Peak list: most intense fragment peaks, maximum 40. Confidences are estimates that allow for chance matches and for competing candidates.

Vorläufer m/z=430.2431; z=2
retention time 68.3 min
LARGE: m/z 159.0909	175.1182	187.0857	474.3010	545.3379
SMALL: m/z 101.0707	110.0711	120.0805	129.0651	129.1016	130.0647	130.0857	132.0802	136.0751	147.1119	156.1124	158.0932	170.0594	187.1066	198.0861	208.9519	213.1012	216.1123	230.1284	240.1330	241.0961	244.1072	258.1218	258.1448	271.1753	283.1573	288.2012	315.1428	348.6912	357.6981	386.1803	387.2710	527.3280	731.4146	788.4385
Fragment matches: 101.0707 a2 | 129.0651 b2 | 158.0932 y1-NH3 | 159.0909 imm(W) | 175.1182 y1 | 187.1066 int. SV | 216.1123 int. GW-CO | 230.1284 int. WA-CO | 240.1330 int. ASV-H2O | 244.1072 int. GW | 258.1218 int. WA | 258.1448 int. ASV | 271.1753 y2-NH3 | 288.2012 y2 | 315.1428 b3 | 357.6981 y6-NH3++ | 386.1803 b4 | 387.2710 y3 | 474.3010 y4 | 527.3280 y5-H2O | 545.3379 y5 | 731.4146 y6 | 788.4385 y7
Assignment: AGWASVIR
Conf.: very strong
Modified residues: none | Chemical formula: C39H62N12O10 | Precursor error: +0.5 ppm | Intensity explained: 78% | From protein: Endonuclease LCL3 (DASC09_028880, A0AAV5QN32) | Residues: 422-429 | Order not shown by the fragments: none

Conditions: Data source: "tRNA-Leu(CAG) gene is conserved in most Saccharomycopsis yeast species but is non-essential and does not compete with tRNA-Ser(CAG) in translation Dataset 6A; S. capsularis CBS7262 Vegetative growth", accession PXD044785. Sample from Saccharomycopsis capsularis. Conditions of this sample: strain: CBS7262; material: cells; time: vegetative growth, 3 days; medium: YPD agar. Protein cleavage by trypsin. Instrument and fragmentation method: Q Exactive, HCD.